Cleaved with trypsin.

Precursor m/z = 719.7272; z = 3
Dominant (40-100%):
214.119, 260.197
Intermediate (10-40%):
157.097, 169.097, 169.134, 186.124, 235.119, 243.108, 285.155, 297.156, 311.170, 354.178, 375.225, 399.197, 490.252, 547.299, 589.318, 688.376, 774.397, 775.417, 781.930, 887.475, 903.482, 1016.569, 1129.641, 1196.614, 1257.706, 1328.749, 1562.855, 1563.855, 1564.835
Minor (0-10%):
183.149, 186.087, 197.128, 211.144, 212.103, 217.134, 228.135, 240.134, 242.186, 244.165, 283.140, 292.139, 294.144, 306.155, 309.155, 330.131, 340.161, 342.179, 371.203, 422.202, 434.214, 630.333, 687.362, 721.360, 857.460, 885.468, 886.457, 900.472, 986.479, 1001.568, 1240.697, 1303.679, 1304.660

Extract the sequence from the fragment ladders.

The precursor at m/z 719.7272, charge 3+, has a neutral mass of 2156.160 Da.

y series, read from the C-terminus, starting from water plus a proton (19.018):
y2 260.197: +241.179 = tentatively K + L/I, order unknown
y3 375.225: +115.028 = D
y4 490.252: +115.027 = D
y5 589.318: +99.066 = V
y6 688.376: +99.058 = V
y7 775.417: +87.041 = S
y8 903.482: +128.065 = Q
y9 1016.569: +113.087 = L/I
y10 1129.641: +113.072 = L/I
y11 1257.706: +128.065 = Q
y12 1328.749: +71.043 = A
y14 1562.855: +234.106 = tentatively A + Y, or F + S, or H + P, order unknown
Interval from the last y ion to the full peptide (MH+): 594.31 = an unread stretch

b series from the N-terminal end, starting value H+ (1.007):
b1 157.097: +156.090 = V with the terminal +57.02
b2 214.119: +57.022 = G
b3 285.155: +71.036 = A
b4 399.197: +114.042 = N
b? 900.472: +501.275 = an unread stretch

Between the cleavages of b 399.197 and y 1562.855, by the precursor mass: 196.12 = tentatively P + V, order unknown

The steps fix [Carbamidomethyl]-VGAN(196.12 Da)(234.106 Da)AQLLQSVVDD(241.179 Da), where a mass stands for residues that they leave open. Mass does not tell L from I, so L stands for either.

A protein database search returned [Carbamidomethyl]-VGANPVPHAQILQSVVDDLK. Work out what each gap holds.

The gap of 196.12 is PV, calculated 196.121.
The gap of 234.106 is PH, calculated 234.112.
The gap of 241.179 is LK, calculated 241.179.
Its calculated mass is 2156.159 Da, and the precursor gives 2156.160.

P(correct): 90%
Peak annotations: 157.097 (b1), 169.134 (int(PV-CO)), 186.087 (int(AN)), 186.124 (a2), 197.128 (int(PV)), 212.103 (int(NP)), 214.119 (b2), 235.119 (int(PH)), 242.186 (y2-H2O), 243.108 (int(GAN)), 260.197 (y2), 283.140 (int(ANP)), 285.155 (b3), 306.155 (int(PHA)), 311.170 (int(NPV)), 330.131 (int(VDD)), 340.161 (int(GANP)), 371.203 (a4), 375.225 (y3), 399.197 (b4), 434.214 (int(PHAQ)), 490.252 (y4), 547.299 (int(PHAQI)), 589.318 (y5), 630.333 (int(PVPHAQ)), 688.376 (y6), 775.417 (y7), 781.930 (y14²⁺), 885.468 (y8-H2O), 886.457 (y8-NH3), 900.472 (b9), 903.482 (y8), 1016.569 (y9), 1129.641 (y10), 1240.697 (y11-NH3), 1257.706 (y11), 1328.749 (y12), 1562.855 (y14), 1563.855 (y14 isotope), 1564.835 (y14 2nd isotope)